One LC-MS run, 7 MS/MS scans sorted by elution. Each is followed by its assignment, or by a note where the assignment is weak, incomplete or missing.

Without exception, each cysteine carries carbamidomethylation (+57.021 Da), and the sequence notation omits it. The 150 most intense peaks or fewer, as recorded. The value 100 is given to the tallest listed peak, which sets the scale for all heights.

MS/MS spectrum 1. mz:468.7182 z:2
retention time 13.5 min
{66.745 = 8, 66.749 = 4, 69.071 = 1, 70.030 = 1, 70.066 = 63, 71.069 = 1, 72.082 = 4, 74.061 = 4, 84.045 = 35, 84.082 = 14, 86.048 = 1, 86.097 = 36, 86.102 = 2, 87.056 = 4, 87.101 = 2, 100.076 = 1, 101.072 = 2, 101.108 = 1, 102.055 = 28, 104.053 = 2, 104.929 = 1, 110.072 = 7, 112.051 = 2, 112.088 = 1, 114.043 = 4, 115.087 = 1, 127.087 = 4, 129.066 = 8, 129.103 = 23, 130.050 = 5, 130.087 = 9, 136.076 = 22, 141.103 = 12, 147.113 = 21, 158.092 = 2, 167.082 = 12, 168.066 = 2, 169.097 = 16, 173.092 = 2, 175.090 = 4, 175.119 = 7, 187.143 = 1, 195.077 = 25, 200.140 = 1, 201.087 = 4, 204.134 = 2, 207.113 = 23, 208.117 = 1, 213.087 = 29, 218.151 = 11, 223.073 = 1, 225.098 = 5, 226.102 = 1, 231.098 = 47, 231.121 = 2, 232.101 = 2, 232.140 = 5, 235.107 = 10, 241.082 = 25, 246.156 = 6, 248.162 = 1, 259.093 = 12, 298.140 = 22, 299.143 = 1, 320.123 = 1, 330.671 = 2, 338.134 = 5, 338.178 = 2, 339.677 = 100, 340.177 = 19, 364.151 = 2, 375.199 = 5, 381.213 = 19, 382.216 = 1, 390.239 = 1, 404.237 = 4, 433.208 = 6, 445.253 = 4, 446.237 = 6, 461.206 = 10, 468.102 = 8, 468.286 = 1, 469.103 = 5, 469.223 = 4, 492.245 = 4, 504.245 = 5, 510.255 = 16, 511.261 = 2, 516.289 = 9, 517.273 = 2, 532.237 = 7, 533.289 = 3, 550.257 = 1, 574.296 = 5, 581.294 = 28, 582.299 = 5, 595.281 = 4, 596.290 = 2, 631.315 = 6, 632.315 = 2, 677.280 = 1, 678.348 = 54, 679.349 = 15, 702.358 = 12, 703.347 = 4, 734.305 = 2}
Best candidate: EEPAEYAK
How sure: high
Share of listed intensity explained: 68% | Neutral mass: 935.422 Da | Order not fixed by the main ion series: none
Peaks accounted for:
imm. P 70.066
imm. P 13C 71.069
imm. E-H2O 84.045
imm. K-NH3 84.082
imm. K 101.108
a1 102.055
y1-H2O 129.103
y1-NH3 130.087
imm. Y 136.076
internal PA-CO 141.103
y1 147.113
internal PA 169.097
internal AE-CO 173.092
y2-H2O 200.140
internal AE 201.087
internal YA-CO 207.113
internal YA-CO 13C 208.117
y2 218.151
a2 231.098
a2 13C 232.101
internal YA 235.107
b2-H2O 241.082
b2 259.093
internal EPA 298.140
internal EPA 13C 299.143
y6-H2O++ 330.671
b3-H2O 338.134
y6++ 339.677
y6++ 13C 340.177
internal AEY 364.151
y3 381.213
y3 13C 382.216
internal PAEY 461.206
y4-H2O 492.245
y4 510.255
y4 13C 511.261
y5 581.294
y5 13C 582.299
y6 678.348
y6 13C 679.349

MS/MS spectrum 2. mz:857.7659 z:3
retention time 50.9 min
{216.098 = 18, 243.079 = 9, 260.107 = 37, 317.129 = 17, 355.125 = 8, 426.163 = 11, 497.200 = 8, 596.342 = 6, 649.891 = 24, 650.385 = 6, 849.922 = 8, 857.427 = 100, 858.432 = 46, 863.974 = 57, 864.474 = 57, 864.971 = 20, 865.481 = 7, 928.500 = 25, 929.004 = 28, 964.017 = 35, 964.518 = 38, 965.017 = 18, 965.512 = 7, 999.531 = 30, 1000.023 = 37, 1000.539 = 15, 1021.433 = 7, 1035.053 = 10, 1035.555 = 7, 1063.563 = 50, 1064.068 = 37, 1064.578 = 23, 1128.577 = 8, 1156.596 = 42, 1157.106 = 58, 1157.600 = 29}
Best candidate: MQGEGAAAEPMAEPRPVAPAPAPAVR
How sure: fairly high
Share of listed intensity explained: 70% | Neutral mass: 2570.276 Da | Order not fixed by the main ion series: M1-Q2, P10-E13, P14-R26
Peaks accounted for:
b2-NH3 243.079
b2 260.107
b3 317.129
y13++ 649.891
y17++ 863.974
y17++ 13C 864.474
y17++ 13C2 864.971
y18++ 928.500
y18++ 13C 929.004
y19++ 964.017
y19++ 13C 964.518
y19++ 13C2 965.017
y19++ 13C3 965.512
y20++ 999.531
y21++ 1035.053
y21++ 13C 1035.555
y22++ 1063.563
y22++ 13C 1064.068
y22++ 13C2 1064.578
y24++ 1156.596
y24++ 13C 1157.106
y24++ 13C2 1157.600

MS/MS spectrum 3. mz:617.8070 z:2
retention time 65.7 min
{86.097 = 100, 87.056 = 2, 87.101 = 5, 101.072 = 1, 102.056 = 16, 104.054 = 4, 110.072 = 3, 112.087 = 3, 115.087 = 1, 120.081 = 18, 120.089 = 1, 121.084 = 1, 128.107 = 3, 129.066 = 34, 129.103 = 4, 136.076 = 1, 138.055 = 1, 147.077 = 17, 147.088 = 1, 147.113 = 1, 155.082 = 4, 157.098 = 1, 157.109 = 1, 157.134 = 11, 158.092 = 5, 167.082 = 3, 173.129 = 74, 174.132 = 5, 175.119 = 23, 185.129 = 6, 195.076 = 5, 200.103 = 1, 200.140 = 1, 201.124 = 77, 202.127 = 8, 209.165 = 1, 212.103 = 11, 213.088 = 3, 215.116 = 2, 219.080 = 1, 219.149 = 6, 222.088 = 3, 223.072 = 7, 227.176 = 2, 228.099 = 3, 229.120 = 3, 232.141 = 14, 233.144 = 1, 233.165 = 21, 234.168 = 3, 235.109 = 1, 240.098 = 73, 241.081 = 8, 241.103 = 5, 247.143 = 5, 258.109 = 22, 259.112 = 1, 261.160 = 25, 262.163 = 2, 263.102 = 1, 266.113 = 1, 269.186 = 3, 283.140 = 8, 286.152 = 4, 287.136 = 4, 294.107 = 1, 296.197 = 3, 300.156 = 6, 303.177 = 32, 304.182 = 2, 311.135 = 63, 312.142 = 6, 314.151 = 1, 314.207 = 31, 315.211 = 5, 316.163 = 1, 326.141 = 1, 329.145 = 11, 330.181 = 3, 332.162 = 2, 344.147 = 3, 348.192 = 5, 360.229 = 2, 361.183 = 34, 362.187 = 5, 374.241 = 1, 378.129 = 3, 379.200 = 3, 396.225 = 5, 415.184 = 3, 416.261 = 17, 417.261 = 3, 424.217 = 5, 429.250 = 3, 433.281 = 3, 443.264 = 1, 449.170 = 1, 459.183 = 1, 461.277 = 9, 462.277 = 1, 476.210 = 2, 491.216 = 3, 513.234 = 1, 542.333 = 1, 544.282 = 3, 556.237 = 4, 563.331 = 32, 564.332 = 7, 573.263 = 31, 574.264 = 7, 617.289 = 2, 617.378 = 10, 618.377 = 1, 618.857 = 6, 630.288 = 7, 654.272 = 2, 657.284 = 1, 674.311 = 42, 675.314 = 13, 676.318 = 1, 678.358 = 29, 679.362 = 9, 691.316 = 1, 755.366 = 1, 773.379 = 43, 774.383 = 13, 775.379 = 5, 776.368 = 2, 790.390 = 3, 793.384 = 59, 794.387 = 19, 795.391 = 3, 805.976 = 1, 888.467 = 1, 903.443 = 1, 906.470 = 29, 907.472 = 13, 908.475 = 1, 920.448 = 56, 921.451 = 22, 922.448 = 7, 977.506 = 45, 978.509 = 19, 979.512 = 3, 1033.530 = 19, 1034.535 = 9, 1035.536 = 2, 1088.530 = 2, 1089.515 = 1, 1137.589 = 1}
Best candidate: EQALDDFIAGR
How sure: fairly high
Also possible: EQALDDFLAGR [very low]
Share of listed intensity explained: 54% | Neutral mass: 1233.599 Da | Order not fixed by the main ion series: E1-Q2
Peaks accounted for for the leading candidate:
imm. L/I 86.097
imm. L/I 13C 87.101
imm. Q 101.072
a1 102.056
imm. R-NH3 112.087
imm. F 120.081
imm. F 13C 121.084
internal AG 129.066
y1-H2O 157.109
internal AL-CO 157.134
y1-NH3 158.092
y1 175.119
internal AL 185.129
internal QA 200.103
y2-NH3 215.116
internal LD 229.120
y2 232.141
y2 13C 233.144
internal FI-CO 233.165
internal FI-CO 13C 234.168
internal DF-CO 235.109
b2-H2O 240.098
b2-NH3 241.081
b2-H2O 13C 241.103
b2 258.109
b2 13C 259.112
internal FI 261.160
internal FI 13C 262.163
internal DF 263.102
y3-NH3 286.152
internal ALD 300.156
y3 303.177
y3 13C 304.182
b3-H2O 311.135
b3-H2O 13C 312.142
b3 329.145
internal LDD 344.147
internal DDF 378.129
internal ALDD 415.184
y4 416.261
y4 13C 417.261
b4-H2O 424.217
internal LDDF 491.216
y10-H2O++ 544.282
y5 563.331
y5 13C 564.332
b6-H2O 654.272
y6 678.358
y6 13C 679.362
y7 793.384
y7 13C 794.387
y7 13C2 795.391
y8 906.470
y8 13C 907.472
y8 13C2 908.475
y9 977.506
y9 13C 978.509
y9 13C2 979.512
y10-NH3 1088.530
Looks chimeric with: SIIFVTPDGER (2+), giving b2 201.124, b3 314.207, y3 361.183, b4 461.277, y4 476.210, y5 573.263, y6 674.311, y7 773.379, y8 920.448, y9 1033.530

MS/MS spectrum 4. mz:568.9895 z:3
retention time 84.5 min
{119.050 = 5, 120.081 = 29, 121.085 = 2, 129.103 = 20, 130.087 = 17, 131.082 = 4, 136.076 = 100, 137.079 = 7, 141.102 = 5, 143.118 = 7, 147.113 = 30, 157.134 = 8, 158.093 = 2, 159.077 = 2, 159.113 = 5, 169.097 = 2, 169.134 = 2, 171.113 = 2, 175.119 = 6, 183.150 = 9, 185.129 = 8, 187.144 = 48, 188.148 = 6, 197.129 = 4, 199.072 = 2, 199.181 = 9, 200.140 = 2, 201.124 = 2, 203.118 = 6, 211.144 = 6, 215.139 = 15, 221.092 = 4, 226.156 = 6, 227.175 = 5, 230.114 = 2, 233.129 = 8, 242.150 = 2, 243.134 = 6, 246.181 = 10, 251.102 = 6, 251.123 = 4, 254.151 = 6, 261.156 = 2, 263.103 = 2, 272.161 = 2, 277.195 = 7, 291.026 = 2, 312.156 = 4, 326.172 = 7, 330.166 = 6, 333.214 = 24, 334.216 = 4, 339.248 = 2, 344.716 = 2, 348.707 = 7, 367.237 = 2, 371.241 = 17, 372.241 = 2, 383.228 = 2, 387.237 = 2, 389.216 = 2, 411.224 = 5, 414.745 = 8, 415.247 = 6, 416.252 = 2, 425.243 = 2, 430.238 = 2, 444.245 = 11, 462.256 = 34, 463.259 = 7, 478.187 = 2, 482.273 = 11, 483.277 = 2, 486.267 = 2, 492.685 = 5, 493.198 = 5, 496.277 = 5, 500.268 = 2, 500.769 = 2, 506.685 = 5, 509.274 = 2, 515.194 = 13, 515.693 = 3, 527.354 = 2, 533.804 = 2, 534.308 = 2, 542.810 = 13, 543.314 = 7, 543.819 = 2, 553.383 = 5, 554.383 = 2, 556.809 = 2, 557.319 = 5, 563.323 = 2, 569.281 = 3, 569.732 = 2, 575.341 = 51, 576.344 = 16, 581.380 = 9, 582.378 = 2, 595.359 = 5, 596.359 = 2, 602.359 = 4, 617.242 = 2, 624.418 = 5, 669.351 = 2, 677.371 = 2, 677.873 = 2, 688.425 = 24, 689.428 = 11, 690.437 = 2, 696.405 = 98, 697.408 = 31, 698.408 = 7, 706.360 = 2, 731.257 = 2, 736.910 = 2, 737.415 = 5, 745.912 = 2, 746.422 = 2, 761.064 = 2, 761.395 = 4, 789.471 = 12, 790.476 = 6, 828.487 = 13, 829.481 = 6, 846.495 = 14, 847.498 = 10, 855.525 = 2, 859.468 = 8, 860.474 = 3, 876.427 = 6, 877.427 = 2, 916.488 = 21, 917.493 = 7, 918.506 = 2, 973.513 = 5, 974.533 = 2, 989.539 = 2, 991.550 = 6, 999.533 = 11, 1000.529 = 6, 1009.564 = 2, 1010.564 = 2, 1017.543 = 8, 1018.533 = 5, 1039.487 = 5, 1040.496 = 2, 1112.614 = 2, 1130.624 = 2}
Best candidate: TLRPIDYGTLIESVK
How sure: high
Share of listed intensity explained: 74% | Neutral mass: 1703.947 Da | Order not fixed by the main ion series: T1-L2, P4-I5
Peaks accounted for:
y1-H2O 129.103
y1-NH3 130.087
internal GT-CO 131.082
imm. Y 136.076
imm. Y 13C 137.079
y1 147.113
internal GT 159.077
internal PI-CO 183.150
a2 187.144
a2 13C 188.148
b2-H2O 197.129
internal LI-CO 199.181
internal PI 211.144
b2 215.139
internal YG 221.092
internal LI 227.175
internal IE 243.134
y2 246.181
internal GTL-H2O 254.151
internal GTL 272.161
internal IES-H2O 312.156
internal PID 326.172
internal IES 330.166
y3 333.214
y3 13C 334.216
y6++ 344.716
b6++ 348.707
b3 371.241
b3 13C 372.241
y8-H2O++ 414.745
y8-H2O++ 13C 415.247
b7++ 430.238
y4-H2O 444.245
y4 462.256
y4 13C 463.259
internal RPID 482.273
internal RPID 13C 483.277
y9-H2O++ 496.277
b9-H2O++ 500.268
b9-H2O++ 13C 500.769
b9++ 509.274
a5 553.383
a5 13C 554.383
b10-H2O++ 556.809
y5 575.341
y5 13C 576.344
b5 581.380
b5 13C 582.378
y6 688.425
y6 13C 689.428
y6 13C2 690.437
b6 696.405
b6 13C 697.408
b6 13C2 698.408
y13-H2O++ 736.910
y13++ 745.912
y7 789.471
y7 13C 790.476
y8-H2O 828.487
y8 846.495
y8 13C 847.498
b7 859.468
b7 13C 860.474
b8 916.488
b8 13C 917.493
a9 989.539
y9-H2O 991.550
b9-H2O 999.533
b9-H2O 13C 1000.529
y9 1009.564
y9 13C 1010.564
b9 1017.543
b10-H2O 1112.614
b10 1130.624

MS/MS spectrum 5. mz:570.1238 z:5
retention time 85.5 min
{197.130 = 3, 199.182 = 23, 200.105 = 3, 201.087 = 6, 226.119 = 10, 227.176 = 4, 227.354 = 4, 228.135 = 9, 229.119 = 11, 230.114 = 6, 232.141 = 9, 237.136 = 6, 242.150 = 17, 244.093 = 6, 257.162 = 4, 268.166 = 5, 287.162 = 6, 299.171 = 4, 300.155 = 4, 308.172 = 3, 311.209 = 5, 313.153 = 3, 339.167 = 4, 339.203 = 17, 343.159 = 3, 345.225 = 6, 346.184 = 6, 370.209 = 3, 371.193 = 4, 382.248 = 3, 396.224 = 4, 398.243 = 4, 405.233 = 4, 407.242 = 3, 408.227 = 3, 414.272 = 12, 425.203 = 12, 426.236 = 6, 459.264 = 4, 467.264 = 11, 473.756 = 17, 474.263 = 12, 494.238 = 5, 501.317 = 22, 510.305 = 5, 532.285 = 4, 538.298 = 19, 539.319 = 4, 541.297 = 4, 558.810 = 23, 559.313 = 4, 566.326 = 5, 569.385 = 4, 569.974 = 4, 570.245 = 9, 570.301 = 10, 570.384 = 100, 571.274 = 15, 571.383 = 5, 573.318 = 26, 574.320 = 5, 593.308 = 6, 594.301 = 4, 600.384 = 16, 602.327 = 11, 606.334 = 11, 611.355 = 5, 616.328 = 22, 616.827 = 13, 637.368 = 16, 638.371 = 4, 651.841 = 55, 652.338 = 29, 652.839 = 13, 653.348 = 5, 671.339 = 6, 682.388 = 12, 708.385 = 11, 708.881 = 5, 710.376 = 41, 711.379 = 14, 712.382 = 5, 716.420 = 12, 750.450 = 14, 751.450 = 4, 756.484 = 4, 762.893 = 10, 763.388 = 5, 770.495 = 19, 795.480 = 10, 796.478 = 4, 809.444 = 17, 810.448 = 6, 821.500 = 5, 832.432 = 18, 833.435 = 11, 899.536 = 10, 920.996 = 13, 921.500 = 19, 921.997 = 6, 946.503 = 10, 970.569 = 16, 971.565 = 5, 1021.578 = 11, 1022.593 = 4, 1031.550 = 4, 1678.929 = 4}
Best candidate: APGLAGAVLAGKPSAGLIADGIHVHPAVMR
How sure: high
Share of listed intensity explained: 52% | Neutral mass: 2845.583 Da | Order not fixed by the main ion series: A1-G3, A5-G6, A10-K12, P13-L17, G21-I22, P26-A27, V28-R30
Peaks accounted for:
internal LI-CO 199.182
internal AGA 200.105
b3 226.119
internal LI 227.176
internal GAV 228.135
internal HV 237.136
internal ADG 244.093
internal AGK 257.162
internal PGL 268.166
y5++ 287.162
internal GLAG 299.171
internal IAD 300.155
internal GIH 308.172
a4 311.209
internal PSAG 313.153
b4 339.203
internal GKPS 370.209
internal PGLAG 396.224
y3 405.233
internal GIHV 407.242
internal PSAGL 426.236
b6 467.264
y8++ 473.756
a7 510.305
b7 538.298
internal PSAGLI 539.319
y10++ 558.810
y10++ 13C 559.313
y5 573.318
y5 13C 574.320
y11++ 616.328
y11++ 13C 616.827
b8 637.368
b8 13C 638.371
y12++ 651.841
y12++ 13C 652.338
y12++ 13C2 652.839
y13++ 708.385
y13++ 13C 708.881
y6 710.376
y6 13C 711.379
y6 13C2 712.382
b17++ 716.420
b9 750.450
b9 13C 751.450
y7 809.444
y7 13C 810.448
y18++ 920.996
y18++ 13C 921.500
y18++ 13C2 921.997
y8 946.503
Looks chimeric with: VAAEGLVGVAVR (2+), giving b3 242.150, y3 345.225, b4 371.193, y5 501.317, b6 541.297, y6 600.384, y8 770.495, y9 899.536, y10 970.569

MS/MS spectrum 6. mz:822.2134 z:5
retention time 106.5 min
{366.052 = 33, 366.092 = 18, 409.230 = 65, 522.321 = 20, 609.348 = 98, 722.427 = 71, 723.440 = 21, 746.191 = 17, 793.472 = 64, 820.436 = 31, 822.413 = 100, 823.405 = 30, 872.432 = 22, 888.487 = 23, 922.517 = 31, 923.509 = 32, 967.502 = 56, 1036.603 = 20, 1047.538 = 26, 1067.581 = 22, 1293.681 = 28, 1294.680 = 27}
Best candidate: AIAEAHAGVFYAAGTHPMHAAEEPLATVEELEALSLHPR
How sure: low
Neutral mass: 4106.031 Da
Peaks accounted for:
y3 409.230
y4 522.321
y5 609.348
y6 722.427
y7 793.472
b9 820.436
y8 922.517
b10 967.502
y29+++ 1047.538
y11 1293.681
y11 13C 1294.680

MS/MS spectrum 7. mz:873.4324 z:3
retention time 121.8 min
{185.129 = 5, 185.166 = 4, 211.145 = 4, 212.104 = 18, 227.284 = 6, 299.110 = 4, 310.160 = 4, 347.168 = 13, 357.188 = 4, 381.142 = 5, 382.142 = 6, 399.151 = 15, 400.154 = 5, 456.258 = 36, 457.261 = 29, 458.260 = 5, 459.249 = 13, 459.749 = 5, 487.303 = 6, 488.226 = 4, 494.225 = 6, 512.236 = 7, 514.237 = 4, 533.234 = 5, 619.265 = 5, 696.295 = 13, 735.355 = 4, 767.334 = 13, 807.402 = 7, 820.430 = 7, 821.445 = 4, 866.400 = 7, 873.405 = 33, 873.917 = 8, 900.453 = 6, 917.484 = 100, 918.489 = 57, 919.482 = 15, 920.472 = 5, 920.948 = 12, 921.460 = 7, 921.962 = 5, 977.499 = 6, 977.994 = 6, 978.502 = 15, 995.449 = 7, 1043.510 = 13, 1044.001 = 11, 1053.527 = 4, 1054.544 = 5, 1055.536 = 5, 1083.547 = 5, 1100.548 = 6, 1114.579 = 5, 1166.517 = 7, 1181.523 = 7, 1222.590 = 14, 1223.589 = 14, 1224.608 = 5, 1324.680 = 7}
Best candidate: VDLQDRQDIVAALWEVAYADGDR
How sure: fairly high
Share of listed intensity explained: 29% | Neutral mass: 2617.275 Da | Order not fixed by the main ion series: V1-I9, V10-A12, A19-D20, G21-D22
Peaks accounted for:
internal AL 185.129
y3 347.168
y5 533.234
y6 696.295
y7 767.334
y8 866.400
b16-H2O++ 917.484
y9 995.449
b9 1083.547
y10 1181.523
b22++ 1222.590
b12 1324.680

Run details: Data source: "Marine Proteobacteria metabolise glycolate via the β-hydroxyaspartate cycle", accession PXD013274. Organism of origin: Paracoccus denitrificans PD1222. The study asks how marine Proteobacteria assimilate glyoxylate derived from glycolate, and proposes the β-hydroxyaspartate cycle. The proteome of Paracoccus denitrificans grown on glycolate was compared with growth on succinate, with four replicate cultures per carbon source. Sample conditions: strain: PD1222; material: cells; time: mid-exponential phase; extract: SDS lysate, tryptic peptides (SP3). Cleaved with trypsin. The experiment used Q Exactive as its mass spectrometer.